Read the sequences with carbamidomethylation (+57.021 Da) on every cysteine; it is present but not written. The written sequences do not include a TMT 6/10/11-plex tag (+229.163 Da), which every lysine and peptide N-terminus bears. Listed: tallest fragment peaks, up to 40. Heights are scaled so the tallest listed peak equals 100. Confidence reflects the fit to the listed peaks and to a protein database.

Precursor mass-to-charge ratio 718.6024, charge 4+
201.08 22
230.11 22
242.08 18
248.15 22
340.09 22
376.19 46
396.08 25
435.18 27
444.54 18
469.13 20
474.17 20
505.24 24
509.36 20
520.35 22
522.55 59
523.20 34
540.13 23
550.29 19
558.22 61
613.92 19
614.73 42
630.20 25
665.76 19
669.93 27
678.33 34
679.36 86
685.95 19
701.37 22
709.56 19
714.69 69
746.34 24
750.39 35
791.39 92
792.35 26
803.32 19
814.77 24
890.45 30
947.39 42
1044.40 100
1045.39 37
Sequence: HQNS[Phospho]LPELEAAEAGAPGSGPVDLFR
Reliability: near certain
Other contenders: none
Formula: C119[13C]4H193N33[15N]O43P
Taxon: Homo sapiens
Observed mass: 2870.380 Da
Stretches of unproven order: H1-Q2, N3-L8, A13-A15, P20-V21, L23-R25
Assignments: 248.15 b(2)^2, 340.09 b(4)-98^2, 396.08 b(5)-98^2, 435.18 y(3), 474.17 y(9)^2, 509.36 b(7)-98^2, 523.20 y(10)^2, 550.29 y(4), 558.22 b(7)^2 or y(11)^2, 614.73 b(8)^2, 630.20 b(9)-98^2, 665.76 b(10)-98^2, 679.36 b(9)^2, 701.37 b(11)-98^2, 746.34 y(6), 750.39 b(11)^2, 791.39 b(5)-98, 792.35 b(5)-98 13C, 803.32 y(7), 814.77 b(12)^2, 890.45 y(8), 947.39 y(9), 1044.40 y(10), 1045.39 y(10) 13C

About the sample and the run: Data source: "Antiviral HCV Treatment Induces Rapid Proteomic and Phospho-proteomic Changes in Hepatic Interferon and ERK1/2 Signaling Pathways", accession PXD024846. The specimen is from Homo sapiens. Sample conditions: material: liver biopsy; clinical group: chronic hepatitis C virus infection; treatment: before and after direct-acting antiviral therapy mixed in TMT plex. Tandem mass spectra were obtained on Orbitrap Fusion. The fragment scans are low resolution (about ±0.5 m/z).